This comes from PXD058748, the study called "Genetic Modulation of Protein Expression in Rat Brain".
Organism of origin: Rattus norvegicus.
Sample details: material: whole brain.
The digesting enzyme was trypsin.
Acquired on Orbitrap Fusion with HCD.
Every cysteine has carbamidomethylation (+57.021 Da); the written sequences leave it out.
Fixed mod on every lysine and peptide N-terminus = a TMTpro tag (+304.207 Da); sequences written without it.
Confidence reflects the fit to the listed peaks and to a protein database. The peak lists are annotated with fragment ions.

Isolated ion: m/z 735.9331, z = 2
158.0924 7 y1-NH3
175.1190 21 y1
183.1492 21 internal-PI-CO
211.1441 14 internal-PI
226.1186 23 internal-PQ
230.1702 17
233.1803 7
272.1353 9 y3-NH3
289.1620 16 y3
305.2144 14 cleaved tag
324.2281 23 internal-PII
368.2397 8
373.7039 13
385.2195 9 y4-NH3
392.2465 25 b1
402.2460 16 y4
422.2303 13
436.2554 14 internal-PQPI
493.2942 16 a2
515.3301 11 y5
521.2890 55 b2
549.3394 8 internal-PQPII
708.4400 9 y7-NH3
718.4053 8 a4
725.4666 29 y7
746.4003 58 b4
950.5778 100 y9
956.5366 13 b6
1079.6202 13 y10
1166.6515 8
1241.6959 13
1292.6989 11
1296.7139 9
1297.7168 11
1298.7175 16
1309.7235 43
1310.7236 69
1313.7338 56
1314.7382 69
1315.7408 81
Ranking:
1) SEPQPIIIGGR | confident, 99%
PTMs: only the fixed ones; Molecular formula: C59[13C]7H112N16[15N]2O19; Monoisotopic mass: 1469.8527 Da; Precursor mass error: -0.7 ppm; Cleavages seen: 7 of 10; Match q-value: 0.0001; Species: Rattus norvegicus; Measured neutral mass: 1469.852 Da; Order not fixed by the main ion series: P3-Q4, P5-I6